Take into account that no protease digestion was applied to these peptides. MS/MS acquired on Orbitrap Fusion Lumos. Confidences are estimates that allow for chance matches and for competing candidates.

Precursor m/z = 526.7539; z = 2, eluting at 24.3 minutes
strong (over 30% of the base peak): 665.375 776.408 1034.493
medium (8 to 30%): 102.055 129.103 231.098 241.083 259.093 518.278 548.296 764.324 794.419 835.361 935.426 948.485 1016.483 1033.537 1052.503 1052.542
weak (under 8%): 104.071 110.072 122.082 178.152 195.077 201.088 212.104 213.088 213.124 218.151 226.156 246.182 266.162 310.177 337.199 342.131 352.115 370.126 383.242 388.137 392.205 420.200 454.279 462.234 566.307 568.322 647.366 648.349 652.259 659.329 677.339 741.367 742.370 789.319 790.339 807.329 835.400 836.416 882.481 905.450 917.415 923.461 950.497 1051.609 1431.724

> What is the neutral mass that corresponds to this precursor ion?
1051.493 Da, which is the difference m/z − 1.00728 multiplied by 2.

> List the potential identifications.
EEEPNAHKV 99%

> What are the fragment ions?
a1 = 102.055, H immonium = 110.072, internal PN = 212.104, a2 = 231.098, b2-H2O = 241.083, y2 = 246.182, b2 = 259.093, internal HK = 266.162, internal AHK = 337.199, b3-H2O = 370.126, y3 = 383.242, b3 = 388.137, internal PNAH = 420.200, y4 = 454.279, y8^2+ = 462.234, internal PNAHK = 548.296, y5 = 568.322, y6-NH3 = 648.349, b6-H2O = 652.259, y6 = 665.375, y7-H2O = 776.408, b7-H2O = 789.319, y7 = 794.419, b7 = 807.329, y8-H2O = 905.450, b8-H2O = 917.415, y8 = 923.461, b8 = 935.426, precursor = 1052.503